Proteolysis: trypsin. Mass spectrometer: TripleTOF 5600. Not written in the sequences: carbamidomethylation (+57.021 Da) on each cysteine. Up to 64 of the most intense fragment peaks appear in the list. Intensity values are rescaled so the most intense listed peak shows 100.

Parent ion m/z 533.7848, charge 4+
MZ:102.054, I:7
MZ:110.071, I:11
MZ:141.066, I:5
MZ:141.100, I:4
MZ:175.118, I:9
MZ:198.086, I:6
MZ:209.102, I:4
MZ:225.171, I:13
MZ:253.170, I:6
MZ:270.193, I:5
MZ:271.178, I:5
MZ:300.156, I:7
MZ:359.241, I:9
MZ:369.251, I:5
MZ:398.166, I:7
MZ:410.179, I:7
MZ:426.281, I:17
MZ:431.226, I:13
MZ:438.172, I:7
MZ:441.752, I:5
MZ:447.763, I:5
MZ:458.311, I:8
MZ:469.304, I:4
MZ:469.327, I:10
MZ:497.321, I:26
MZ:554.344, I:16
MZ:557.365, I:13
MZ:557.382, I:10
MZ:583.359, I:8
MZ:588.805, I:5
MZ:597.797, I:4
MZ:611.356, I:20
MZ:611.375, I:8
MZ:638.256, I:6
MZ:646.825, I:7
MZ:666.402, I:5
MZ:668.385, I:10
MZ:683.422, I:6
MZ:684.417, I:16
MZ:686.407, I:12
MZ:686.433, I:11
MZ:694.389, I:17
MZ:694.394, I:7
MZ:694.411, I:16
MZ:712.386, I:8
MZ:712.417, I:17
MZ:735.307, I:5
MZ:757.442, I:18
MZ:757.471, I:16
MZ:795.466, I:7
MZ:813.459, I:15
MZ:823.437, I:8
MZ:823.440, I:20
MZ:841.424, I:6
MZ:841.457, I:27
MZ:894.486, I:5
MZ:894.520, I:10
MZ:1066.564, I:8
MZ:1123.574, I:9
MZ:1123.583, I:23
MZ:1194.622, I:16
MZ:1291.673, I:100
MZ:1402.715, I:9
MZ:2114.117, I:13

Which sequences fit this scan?
  RIVGAGGTEPAGGDHAEVVALR, 0.99

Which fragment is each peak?
102.054 -> immonium E, 110.071 -> immonium H, 175.118 -> y1+, 209.102 -> internal HA, 253.170 -> b2-NH3+, 270.193 -> b2+, 271.178 -> y2-NH3+, 300.156 -> internal AEV, 359.241 -> y3+, 369.251 -> b3+, 398.166 -> internal PAGGD, 426.281 -> b4+, 431.226 -> y13+++, 447.763 -> y8++, 458.311 -> y4+, 469.327 -> a5+, 497.321 -> b5+, 554.344 -> b6+, 557.382 -> y5+, 583.359 -> a7+, 588.805 -> y12-H2O++, 597.797 -> y12++, 611.356 -> b7+, 684.417 -> a8+, 686.407 -> y6+, 694.394 -> b8-H2O+, 712.417 -> b8+, 757.442 -> y7+, 813.459 -> a9+, 823.440 -> b9-H2O+, 841.457 -> b9+, 894.520 -> y8+, 1066.564 -> b12+, 1123.583 -> b13+, 1194.622 -> y12+, 1291.673 -> y13+, 1402.715 -> y14-H2O+

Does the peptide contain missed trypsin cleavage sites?
Count: 1. Location: after R1.

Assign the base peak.
That peak, m/z 1291.673, is y13+: the last 13 residues (PAGGDHAEVVALR), charge 1+.

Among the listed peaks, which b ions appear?
b2, b3, b4, b5, b6, b7, b8, b9, b12 and b13.

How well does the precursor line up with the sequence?
The mass error is -1.6 ppm, as the calculated m/z is 533.7856.